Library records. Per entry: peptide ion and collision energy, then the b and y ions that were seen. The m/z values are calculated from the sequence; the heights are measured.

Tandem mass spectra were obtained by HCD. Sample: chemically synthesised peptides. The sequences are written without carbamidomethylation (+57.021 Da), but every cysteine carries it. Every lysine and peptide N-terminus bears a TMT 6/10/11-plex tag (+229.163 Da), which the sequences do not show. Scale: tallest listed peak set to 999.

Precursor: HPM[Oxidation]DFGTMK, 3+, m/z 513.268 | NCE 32
184.118 10 b(1)²⁺
232.645 50 b(2)²⁺
254.162 20 y(2)²⁺
304.686 10 y(3)²⁺
306.162 160 b(3)²⁺
363.676 669 b(4)²⁺
367.229 999 b(1)
376.276 440 y(1)
437.210 80 b(5)²⁺
464.282 20 b(2)
465.721 130 b(6)²⁺
507.316 450 y(2)
516.245 20 b(7)²⁺
586.288 80 y(8)²⁺
608.364 250 y(3)
611.317 30 b(3)
665.385 649 y(4)
726.344 100 b(4)
812.454 120 y(5)
873.413 20 b(5)
927.481 120 y(6)
930.434 30 b(6)
1031.482 10 b(7)

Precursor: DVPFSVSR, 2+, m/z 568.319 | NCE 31
175.119 919 y(1)
262.151 100 y(2)
345.197 799 b(1)
444.266 799 b(2)
595.320 110 y(5)
688.387 320 b(4)
692.373 709 y(6)
775.419 679 b(5)
791.441 999 y(7)
874.487 260 b(6)
961.519 270 b(7)

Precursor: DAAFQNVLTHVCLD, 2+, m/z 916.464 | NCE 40
247.129 40 y(2)
345.197 340 b(1)
416.234 340 b(2)
487.271 999 b(3)
634.340 659 b(4)
643.287 40 y(5)
663.854 20 b(10)²⁺
762.398 609 b(5)
876.441 949 b(6)
975.510 390 b(7)
1088.594 160 b(8)
1189.641 70 b(9)

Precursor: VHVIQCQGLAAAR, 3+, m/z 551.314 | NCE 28
175.119 310 y(1)
233.652 170 b(2)²⁺
246.156 90 y(2)
283.187 410 b(3)²⁺
317.193 210 y(3)
329.239 130 b(1)
339.729 380 b(4)²⁺
388.230 410 y(4)
403.758 919 b(5)²⁺
423.716 230 y(8)²⁺
466.298 779 b(2)
483.773 250 b(6)²⁺
487.745 260 y(9)²⁺
501.314 170 y(5)
547.803 200 b(7)²⁺
558.336 999 y(6)
565.366 979 b(3)
576.313 310 b(8)²⁺
668.374 110 b(10)²⁺
678.450 669 b(4)
686.394 430 y(7)
806.509 140 b(5)
846.425 869 y(8)
974.484 410 y(9)

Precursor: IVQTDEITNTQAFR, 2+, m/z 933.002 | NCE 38
175.119 460 y(1)
322.187 60 y(2)
343.254 999 b(1)
393.224 80 y(3)
442.323 420 b(2)
521.283 80 y(4)
570.381 270 b(3)
622.331 90 y(5)
671.429 120 b(4)
736.374 100 y(6)
786.456 300 b(5)
837.421 140 y(7)
915.498 370 b(6)
950.505 140 y(8)
1028.583 110 b(7)
1079.548 310 y(9)
1129.630 60 b(8)
1194.575 90 y(10)
1295.623 120 y(11)
1423.681 110 y(12)
1522.750 180 y(13)

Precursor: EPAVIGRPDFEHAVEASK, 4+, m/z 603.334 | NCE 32
463.308 250 y(2)
526.614 999 b(12)³⁺
534.345 375 y(3)
550.301 749 y(8)²⁺
582.832 125 b(9)²⁺
583.316 375 b(14)³⁺
626.330 375 b(15)³⁺
663.387 500 y(4)
720.888 749 b(11)²⁺
762.456 250 y(5)
789.417 125 b(12)²⁺

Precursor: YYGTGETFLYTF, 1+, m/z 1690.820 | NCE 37
267.134 40 y(2)
393.234 989 b(1)
556.297 480 b(2)
613.318 350 b(3)
714.366 290 b(4)
771.387 340 b(5)
900.430 999 b(6)
1001.478 819 b(7)
1148.546 440 b(8)
1261.630 160 b(9)

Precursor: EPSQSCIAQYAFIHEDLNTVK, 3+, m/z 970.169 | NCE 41
359.213 869 b(1)
376.276 999 y(1)
456.266 100 b(2)
475.344 320 y(2)
543.298 220 b(3)
576.392 300 y(3)
592.827 70 y(8)²⁺
671.356 280 b(4)
690.435 330 y(4)
758.388 250 b(5)
803.519 210 y(5)
1031.503 210 b(7)
1047.588 200 y(7)
1102.540 260 b(8)
1184.647 90 y(8)
1230.599 140 b(9)
1393.662 40 b(10)
1464.699 50 b(11)

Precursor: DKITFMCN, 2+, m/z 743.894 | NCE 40
133.061 80 y(1)
293.091 340 y(2)
345.197 440 b(1)
424.132 40 y(3)
458.797 999 b(4)²⁺
532.331 639 b(5)²⁺
597.852 200 b(6)²⁺
677.867 50 b(7)²⁺
702.455 160 b(2)
815.539 80 b(3)
916.587 90 b(4)
1063.655 60 b(5)
1142.590 20 y(7)
1194.696 30 b(6)

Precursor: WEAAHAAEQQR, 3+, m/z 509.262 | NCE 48
175.119 320 y(1)
303.178 70 y(2)
412.716 80 b(5)²⁺
416.250 270 b(1)
431.236 130 y(3)
448.235 30 b(6)²⁺
545.292 999 b(2)
560.279 60 y(4)
616.329 839 b(3)
631.316 210 y(5)
687.366 450 b(4)
702.353 280 y(6)
839.412 30 y(7)
910.449 20 y(8)
981.486 10 y(9)

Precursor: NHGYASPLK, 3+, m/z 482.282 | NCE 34
241.140 310 b(2)²⁺
269.650 919 b(3)²⁺
293.710 589 y(3)²⁺
337.226 70 y(4)²⁺
344.213 110 b(1)
351.182 729 b(4)²⁺
376.276 739 y(1)
386.701 480 b(5)²⁺
430.217 150 b(6)²⁺
454.276 10 y(6)²⁺
478.743 20 b(7)²⁺
481.272 180 b(2)
489.360 519 y(2)
538.294 490 b(3)
586.413 999 y(3)
673.445 290 y(4)
701.357 170 b(4)
744.482 140 y(5)
772.394 120 b(5)
859.426 60 b(6)
907.545 10 y(6)